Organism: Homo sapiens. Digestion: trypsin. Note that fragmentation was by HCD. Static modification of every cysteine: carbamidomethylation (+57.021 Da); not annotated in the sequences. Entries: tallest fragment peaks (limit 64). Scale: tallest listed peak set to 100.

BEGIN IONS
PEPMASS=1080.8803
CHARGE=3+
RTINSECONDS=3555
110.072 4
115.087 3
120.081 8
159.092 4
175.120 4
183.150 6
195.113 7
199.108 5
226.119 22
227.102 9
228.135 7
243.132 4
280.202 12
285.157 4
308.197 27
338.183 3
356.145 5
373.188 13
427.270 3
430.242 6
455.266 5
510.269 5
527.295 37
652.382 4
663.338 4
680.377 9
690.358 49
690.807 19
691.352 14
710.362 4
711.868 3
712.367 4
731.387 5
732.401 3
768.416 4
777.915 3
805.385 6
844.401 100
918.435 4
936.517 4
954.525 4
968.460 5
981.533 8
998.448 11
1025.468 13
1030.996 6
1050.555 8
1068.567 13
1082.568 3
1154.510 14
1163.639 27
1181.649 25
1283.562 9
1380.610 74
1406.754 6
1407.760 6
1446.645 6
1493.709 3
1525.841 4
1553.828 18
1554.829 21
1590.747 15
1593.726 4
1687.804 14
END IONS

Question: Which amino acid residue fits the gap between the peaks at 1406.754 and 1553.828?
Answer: Observed difference: 147.074. Matching residue: phenylalanine (F). Residue mass: 147.068.

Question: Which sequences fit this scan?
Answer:
1) VQGFWLIHSIPQFPPIPEEGYDYPPTGR (confident, 99%)

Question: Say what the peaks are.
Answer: imm. H (110.072); imm. F (120.081); imm. W (159.092); y1 (175.120); internal PP (195.113); internal PT (199.108); internal PQ (226.119); internal PE (227.102); b2 (228.135); b3 (285.157); internal PPI (308.197); internal IHS (338.183); internal PEE (356.145); internal PQF (373.188); y4 (430.242); internal FPPI (455.266); y5-NH3 (510.269); y5 (527.295); internal PPIPEE (663.338); internal PQFPPI (680.377); y6 (690.358); y12++ (690.807); b6 (731.387); b13-H2O++ (768.416); y7 (805.385); y15++ (844.401); b8 (981.533); y9 (1025.468); b9-H2O (1050.555); b9 (1068.567); y10 (1154.510); b10-H2O (1163.639); b10 (1181.649); y11 (1283.562); y12 (1380.610); b12 (1406.754); b12 13C (1407.760); a13 (1525.841); b13 (1553.828); b13 13C (1554.829); y14 (1590.747); y15 (1687.804)

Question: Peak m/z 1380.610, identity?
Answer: m/z 1380.610 represents y12, namely the last 12 residues (PEEGYDYPPTGR), charge 1+.

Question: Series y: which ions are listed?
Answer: y1, y4, y5, y6, y7, y9, y10, y11, y12, y14 and y15.

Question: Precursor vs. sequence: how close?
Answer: The theoretical m/z is 1080.8766, which gives an error of +3.4 ppm.